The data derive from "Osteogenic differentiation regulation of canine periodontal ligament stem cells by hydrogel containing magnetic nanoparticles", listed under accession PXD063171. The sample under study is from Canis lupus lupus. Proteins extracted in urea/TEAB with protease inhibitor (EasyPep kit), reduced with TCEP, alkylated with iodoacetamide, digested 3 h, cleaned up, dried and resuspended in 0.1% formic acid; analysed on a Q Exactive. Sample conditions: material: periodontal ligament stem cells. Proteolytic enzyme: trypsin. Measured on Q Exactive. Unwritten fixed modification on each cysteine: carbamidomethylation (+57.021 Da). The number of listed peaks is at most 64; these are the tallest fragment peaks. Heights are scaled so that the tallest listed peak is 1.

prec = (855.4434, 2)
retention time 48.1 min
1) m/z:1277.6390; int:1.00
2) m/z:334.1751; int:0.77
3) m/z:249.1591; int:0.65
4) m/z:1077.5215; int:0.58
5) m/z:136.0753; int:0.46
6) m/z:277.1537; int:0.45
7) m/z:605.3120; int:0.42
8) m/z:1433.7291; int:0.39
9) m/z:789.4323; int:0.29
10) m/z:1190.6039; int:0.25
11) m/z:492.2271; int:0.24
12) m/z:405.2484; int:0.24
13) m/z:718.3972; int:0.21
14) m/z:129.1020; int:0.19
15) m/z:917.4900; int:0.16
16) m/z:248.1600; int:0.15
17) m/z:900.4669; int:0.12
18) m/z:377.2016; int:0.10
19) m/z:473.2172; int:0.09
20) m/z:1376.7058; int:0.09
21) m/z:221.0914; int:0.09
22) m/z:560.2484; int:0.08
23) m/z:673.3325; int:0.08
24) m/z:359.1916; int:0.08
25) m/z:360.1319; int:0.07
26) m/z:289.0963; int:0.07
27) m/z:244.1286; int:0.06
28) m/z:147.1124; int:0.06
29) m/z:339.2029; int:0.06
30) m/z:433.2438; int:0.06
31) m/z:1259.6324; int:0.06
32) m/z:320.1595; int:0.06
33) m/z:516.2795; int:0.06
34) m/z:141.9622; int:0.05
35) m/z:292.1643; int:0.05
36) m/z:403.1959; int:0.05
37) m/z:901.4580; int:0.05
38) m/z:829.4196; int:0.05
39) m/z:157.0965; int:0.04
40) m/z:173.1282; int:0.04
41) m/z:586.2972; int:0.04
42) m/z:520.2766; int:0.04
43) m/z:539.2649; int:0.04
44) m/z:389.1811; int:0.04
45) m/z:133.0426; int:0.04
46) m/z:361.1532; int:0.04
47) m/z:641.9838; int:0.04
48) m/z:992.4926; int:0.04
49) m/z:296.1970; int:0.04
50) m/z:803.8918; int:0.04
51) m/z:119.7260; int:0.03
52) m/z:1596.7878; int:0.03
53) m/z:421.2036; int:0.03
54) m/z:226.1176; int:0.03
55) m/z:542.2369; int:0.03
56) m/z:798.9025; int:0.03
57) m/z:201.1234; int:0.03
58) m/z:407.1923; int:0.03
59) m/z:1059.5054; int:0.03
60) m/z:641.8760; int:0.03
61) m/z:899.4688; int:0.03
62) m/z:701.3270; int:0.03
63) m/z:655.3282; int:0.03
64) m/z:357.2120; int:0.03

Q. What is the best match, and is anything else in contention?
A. LYGVSLCQAILDETK
Posterior probability: 99%

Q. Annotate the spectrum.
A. 129.1020 = y1-H2O, 133.0426 = C(cam) immonium, 136.0753 = Y immonium, 147.1124 = y1, 157.0965 = int GV, 173.1282 = int SL-CO, 201.1234 = int SL, 221.0914 = int YG, 226.1176 = int GVS-H2O, 244.1286 = int GVS, 248.1600 = y2, 249.1591 = a2, 277.1537 = b2, 289.0963 = int CQ, 320.1595 = int YGV, 334.1751 = b3, 357.2120 = int GVSL, 359.1916 = y3-H2O, 360.1319 = int CQA, 361.1532 = int SLC, 377.2016 = y3, 405.2484 = a4, 407.1923 = int YGVS, 433.2438 = b4, 473.2172 = int LCQA, 492.2271 = y4, 520.2766 = b5, 539.2649 = y9(2+), 605.3120 = y5, 718.3972 = y6, 789.4323 = y7, 798.9025 = y14(2+), 900.4669 = y8-NH3, 917.4900 = y8, 992.4926 = b9, 1059.5054 = y9-H2O, 1077.5215 = y9, 1190.6039 = y10, 1259.6324 = y11-H2O, 1277.6390 = y11, 1376.7058 = y12, 1433.7291 = y13, 1596.7878 = y14

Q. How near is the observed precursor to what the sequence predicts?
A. The expected m/z is 855.4426, making the error +1.0 ppm.

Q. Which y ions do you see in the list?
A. y1, y2, y3, y4, y5, y6, y7, y8, y9, y10, y11, y12, y13 and y14.

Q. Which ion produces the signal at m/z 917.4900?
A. The signal at m/z 917.4900 corresponds to y8, namely the last 8 residues (QAILDETK), charge 1+.

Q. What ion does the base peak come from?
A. The ion at m/z 1277.6390 is y11, corresponding to the last 11 residues (SLCQAILDETK), charge 1+.